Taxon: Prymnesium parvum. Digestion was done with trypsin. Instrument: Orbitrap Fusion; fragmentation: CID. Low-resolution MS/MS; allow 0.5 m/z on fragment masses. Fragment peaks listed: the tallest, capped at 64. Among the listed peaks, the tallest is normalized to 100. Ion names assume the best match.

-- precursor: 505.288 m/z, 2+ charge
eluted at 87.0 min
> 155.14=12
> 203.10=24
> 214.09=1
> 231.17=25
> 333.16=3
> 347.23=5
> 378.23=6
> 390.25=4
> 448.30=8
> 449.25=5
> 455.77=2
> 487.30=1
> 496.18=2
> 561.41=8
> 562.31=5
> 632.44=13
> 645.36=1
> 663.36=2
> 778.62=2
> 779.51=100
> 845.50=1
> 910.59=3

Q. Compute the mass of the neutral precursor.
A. It comes to 1008.561 Da, via (m/z − 1.00728) × 2.

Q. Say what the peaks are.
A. 779.51 = y7; 231.17 = b2; 203.10 = a2; 632.44 = y6; 448.30 = y4; 561.41 = y5; 378.23 = b3; 449.25 = b4; 562.31 = b5; 347.23 = y3; 390.25 = y7²⁺; 910.59 = y8; 496.18 = parent-H2O²⁺; 663.36 = b6; 645.36 = b6-H2O; 845.50 = b8-H2O

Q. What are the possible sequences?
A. VMFALTSIK, 99%

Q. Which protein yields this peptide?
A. 40S ribosomal protein S18 (AB1Y20_019930, A0AB34JVX1), residues 27 to 35.

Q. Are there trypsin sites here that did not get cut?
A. No.

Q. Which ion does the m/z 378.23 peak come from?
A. mz=378.23; ion=b3; description=the first 3 residues (VMF), charge 1+